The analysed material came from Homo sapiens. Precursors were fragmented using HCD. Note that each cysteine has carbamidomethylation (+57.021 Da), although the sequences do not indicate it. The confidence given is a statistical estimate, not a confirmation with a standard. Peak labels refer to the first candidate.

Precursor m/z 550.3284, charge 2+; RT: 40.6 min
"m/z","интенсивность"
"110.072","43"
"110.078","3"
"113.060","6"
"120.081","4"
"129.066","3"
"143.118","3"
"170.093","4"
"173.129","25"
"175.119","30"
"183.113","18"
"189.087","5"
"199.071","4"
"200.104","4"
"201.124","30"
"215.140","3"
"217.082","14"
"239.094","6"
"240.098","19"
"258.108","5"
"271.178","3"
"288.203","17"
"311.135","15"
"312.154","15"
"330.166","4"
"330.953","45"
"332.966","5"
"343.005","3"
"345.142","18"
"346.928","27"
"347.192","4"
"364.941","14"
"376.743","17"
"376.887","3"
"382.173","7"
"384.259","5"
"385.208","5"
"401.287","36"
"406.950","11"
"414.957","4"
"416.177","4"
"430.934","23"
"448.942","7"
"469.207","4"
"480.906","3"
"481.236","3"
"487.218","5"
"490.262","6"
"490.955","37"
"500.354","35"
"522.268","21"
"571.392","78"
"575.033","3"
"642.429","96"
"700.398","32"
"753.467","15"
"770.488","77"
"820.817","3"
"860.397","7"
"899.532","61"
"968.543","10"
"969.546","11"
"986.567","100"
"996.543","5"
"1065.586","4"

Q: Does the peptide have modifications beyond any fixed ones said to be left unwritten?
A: None to report.

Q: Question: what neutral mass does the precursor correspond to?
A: 1098.642 Da [(m/z − 1.00728) × 2].

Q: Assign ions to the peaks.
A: y(9) (986.567) | y(6) (642.429) | y(5) (571.392) | y(7) (770.488) | y(8) (899.532) | y(3) (401.287) | y(4) (500.354) | b(2) (201.124) | y(1) (175.119) | a(2) (173.129) | internal-EQ-H2O (240.098) | internal-SEQ (345.142) | b(2)-H2O (183.113) | y(2) (288.203) | y(7)-NH3 (753.467) | b(3)-H2O (312.154) | internal-SE (217.082) | y(9)-H2O M+1 (969.546) | y(9)-H2O (968.543) | internal-SE-CO (189.087) | internal-EQ (258.108) | y(3)-NH3 (384.259) | internal-QA (200.104) | internal-SE-H2O (199.071) | internal-SEQA (416.177) | b(3) (330.166) | y(2)-NH3 (271.178)

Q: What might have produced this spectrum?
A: ISEQAAVLLR, 0.99

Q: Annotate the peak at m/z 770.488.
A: The annotation at m/z 770.488 is y(7), which stands for the last 7 residues (QAAVLLR), charge 1+.

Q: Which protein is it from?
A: Period circadian protein homolog 1 (PER1, O15534), residues 234 to 243.